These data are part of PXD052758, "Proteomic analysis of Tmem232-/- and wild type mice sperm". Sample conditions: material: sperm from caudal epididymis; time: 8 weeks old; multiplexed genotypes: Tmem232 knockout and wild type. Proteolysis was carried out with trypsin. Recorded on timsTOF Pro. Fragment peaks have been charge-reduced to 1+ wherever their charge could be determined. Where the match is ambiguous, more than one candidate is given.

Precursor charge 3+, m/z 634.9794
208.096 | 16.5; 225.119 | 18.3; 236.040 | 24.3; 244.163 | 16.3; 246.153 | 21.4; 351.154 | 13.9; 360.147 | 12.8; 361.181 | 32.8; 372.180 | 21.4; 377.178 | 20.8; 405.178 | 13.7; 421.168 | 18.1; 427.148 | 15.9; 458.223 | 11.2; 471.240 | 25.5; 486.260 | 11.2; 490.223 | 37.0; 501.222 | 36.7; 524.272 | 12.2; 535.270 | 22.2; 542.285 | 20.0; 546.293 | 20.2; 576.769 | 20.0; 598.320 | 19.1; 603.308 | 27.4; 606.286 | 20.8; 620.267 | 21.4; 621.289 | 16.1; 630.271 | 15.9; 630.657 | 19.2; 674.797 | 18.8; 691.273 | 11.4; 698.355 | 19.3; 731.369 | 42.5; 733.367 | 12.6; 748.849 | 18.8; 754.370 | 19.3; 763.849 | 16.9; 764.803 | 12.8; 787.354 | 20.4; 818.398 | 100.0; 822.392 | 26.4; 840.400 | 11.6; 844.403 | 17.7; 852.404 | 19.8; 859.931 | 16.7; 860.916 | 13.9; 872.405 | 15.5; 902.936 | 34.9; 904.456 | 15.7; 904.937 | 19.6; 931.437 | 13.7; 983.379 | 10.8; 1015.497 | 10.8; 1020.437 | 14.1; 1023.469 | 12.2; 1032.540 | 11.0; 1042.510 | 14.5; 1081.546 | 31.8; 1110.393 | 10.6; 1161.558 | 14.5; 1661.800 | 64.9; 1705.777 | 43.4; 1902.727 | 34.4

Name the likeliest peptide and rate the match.
LQEENKELTSQLEDAR
Confidence in the match: 0.99

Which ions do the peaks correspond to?
b2-NH3+ 225.119, y2+ 246.153, y3+ 361.181, int(SQLE) 458.223, y4+ 490.223, y5+ 603.308, b12-H2O++ 698.355, y6+ 731.369, y7+ 818.398, y14-H2O++ 822.392, y9-NH3+ 1015.497, y9+ 1032.540, y10+ 1161.558, y14+ 1661.800

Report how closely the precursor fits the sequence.
Computed m/z 634.9850, giving -8.8 ppm error.

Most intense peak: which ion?
The signal at m/z 818.398 corresponds to y7+, namely the last 7 residues (SQLEDAR), charge 1+.